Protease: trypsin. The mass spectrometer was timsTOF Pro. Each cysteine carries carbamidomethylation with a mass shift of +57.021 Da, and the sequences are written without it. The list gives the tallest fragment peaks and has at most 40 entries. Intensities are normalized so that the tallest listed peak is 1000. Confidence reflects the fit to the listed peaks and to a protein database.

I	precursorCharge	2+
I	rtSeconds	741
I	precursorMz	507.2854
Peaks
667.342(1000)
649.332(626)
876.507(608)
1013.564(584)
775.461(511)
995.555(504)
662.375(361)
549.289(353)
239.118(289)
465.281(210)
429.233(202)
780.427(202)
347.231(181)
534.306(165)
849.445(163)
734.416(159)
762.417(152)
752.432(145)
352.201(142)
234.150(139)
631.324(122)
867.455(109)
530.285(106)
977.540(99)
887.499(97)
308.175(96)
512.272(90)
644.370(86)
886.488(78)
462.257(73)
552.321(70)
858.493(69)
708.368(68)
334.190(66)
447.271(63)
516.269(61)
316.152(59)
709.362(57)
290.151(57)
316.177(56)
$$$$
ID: HTLISDISK (prob. 99%)
Calculated mass: 1012.5553 Da | Intensity explained: 78% | Measured neutral mass: 1012.556 Da | Residues whose order the peaks leave open: none
Ions assigned:
* 347.231 = y(3)
* 462.257 = y(4)
* 549.289 = y(5)
* 662.375 = y(6)
* 775.461 = y(7)
* 876.507 = y(8)
* 239.118 = b(2)
* 352.201 = b(3)
* 465.281 = b(4)
* 552.321 = b(5)
* 667.342 = b(6)
* 780.427 = b(7)
* 867.455 = b(8)
* 644.370 = y(6)-H2O
* 858.493 = y(8)-H2O
* 334.190 = b(3)-H2O
* 447.271 = b(4)-H2O
* 534.306 = b(5)-H2O
* 649.332 = b(6)-H2O
* 762.417 = b(7)-H2O
* 849.445 = b(8)-H2O
* 752.432 = a(7)
* 1013.564 = p
* 316.152 = int ISD
* 429.233 = int LISD